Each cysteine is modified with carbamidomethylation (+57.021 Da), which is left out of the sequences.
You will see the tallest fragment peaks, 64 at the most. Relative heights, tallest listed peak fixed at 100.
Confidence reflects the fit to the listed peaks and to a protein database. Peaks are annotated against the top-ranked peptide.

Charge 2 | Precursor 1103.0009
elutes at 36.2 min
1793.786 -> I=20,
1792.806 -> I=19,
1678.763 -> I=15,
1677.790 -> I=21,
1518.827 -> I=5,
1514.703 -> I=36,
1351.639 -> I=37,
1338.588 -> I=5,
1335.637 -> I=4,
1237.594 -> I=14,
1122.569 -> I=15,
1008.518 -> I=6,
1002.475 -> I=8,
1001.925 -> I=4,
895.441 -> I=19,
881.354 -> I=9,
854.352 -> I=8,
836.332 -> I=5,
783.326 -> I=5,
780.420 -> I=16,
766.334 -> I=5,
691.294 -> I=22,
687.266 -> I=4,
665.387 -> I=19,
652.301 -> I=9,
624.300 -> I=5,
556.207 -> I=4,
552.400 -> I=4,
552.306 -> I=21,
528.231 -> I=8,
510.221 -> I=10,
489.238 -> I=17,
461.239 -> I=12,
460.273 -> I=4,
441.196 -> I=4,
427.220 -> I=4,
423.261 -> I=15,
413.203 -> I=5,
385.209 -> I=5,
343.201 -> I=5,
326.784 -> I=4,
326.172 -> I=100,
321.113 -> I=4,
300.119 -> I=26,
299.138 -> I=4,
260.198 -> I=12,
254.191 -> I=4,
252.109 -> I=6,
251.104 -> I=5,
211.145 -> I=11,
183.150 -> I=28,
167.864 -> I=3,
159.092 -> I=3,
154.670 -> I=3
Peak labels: y2 (260.198) | y3 (423.261) | y4 (552.306) | y5 (665.387) | y6 (780.420) | y7 (895.441) | y8 (1008.518) | y9 (1122.569) | y10 (1237.594) | y11 (1351.639) | y12 (1514.703) | y14 (1792.806) | b3 (300.119) | b4 (413.203) | b5 (528.231) | b6 (691.294) | b7 (854.352) | b5-H2O (510.221) | a4 (385.209) | internal PL-CO (183.150) | internal PL (211.145) | internal DPL (326.172) | internal DPLD (441.196) | internal PLDY (489.238) | internal DYYN (556.207) | internal PLDYY (652.301)
Proposed sequence: SDPLDYYNDNIDDIEYLK
Confidence in the match: confident
Mods: none; Elemental formula: C98H141N21O37; Theoretical neutral mass: 2203.9797 Da; Order not shown by the fragments: S1-P3, L17-K18

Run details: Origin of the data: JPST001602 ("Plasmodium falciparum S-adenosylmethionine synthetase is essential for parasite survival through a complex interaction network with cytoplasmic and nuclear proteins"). The sample: organism: Plasmodium falciparum; strain: NF54; extract: streptavidin pull-down of biotinylated proteins; method: nanoLC-MS/MS Orbitrap Exploris 480 DDA positive mode. Enzyme: trypsin. Method used for fragmentation: HCD.